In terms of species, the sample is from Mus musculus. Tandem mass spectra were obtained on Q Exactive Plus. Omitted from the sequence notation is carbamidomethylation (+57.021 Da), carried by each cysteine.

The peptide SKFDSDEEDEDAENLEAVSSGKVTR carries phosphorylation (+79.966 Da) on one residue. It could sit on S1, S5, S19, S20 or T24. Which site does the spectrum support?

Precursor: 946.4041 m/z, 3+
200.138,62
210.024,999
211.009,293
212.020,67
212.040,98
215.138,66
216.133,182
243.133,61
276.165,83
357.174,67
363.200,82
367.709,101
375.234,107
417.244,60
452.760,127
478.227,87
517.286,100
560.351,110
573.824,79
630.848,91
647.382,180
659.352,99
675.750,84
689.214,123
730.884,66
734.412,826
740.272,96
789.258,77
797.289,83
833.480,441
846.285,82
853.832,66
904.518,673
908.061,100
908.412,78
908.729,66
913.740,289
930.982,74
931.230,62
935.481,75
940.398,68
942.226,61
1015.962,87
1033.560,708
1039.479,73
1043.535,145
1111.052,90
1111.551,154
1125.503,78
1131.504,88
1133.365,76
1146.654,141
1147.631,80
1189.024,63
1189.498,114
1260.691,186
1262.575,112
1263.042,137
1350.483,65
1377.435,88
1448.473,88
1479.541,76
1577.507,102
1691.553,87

When tested against b2 at 216.133, b3 at 363.200 and b4 at 478.227, the placement at S5 holds and the placement at S1 does not. Putting the modification on S5 matches y7 at 734.412, y9 at 904.518 and y10 at 1033.560; putting it on S19 does not. Compatible with y7 at 734.412, y9 at 904.518 and y10 at 1033.560: S5. Not compatible: S20. The modification is placed on S5, which gives SKFDS[Phospho]DEEDEDAENLEAVSSGKVTR.

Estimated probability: 0.99
Matched peaks: y2 at 276.17; y3 at 375.23; y5 at 560.35; y6 at 647.38; y7 at 734.41; y7²⁺ at 367.71; y8 at 833.48; y8²⁺ at 417.24; y9 at 904.52; y9²⁺ at 452.76; y10 at 1033.56; y10²⁺ at 517.29; y11 at 1146.65; y11²⁺ at 573.82; y12 at 1260.69; y12²⁺ at 630.85; y14²⁺ at 730.88; y19²⁺ at 1039.48; b2 at 216.13; b3 at 363.20; b4 at 478.23; b9 at 1133.37; b11 at 1377.44; b11²⁺ at 689.21; b12 at 1448.47; b13 at 1577.51; b13²⁺ at 789.26; b14 at 1691.55; b14²⁺ at 846.29; y21-H3PO4²⁺ at 1131.50; y22-H3PO4²⁺ at 1189.02; b12-H3PO4 at 1350.48; b12-H3PO4²⁺ at 675.75; b13-H3PO4 at 1479.54; b13-H3PO4²⁺ at 740.27; b14-H3PO4²⁺ at 797.29; b15-H3PO4²⁺ at 853.83; parent-H3PO4³⁺ at 913.74; parent-H2O³⁺ at 940.40; int(LE-CO) at 215.14; int(LE) at 243.13; int(ENL) at 357.17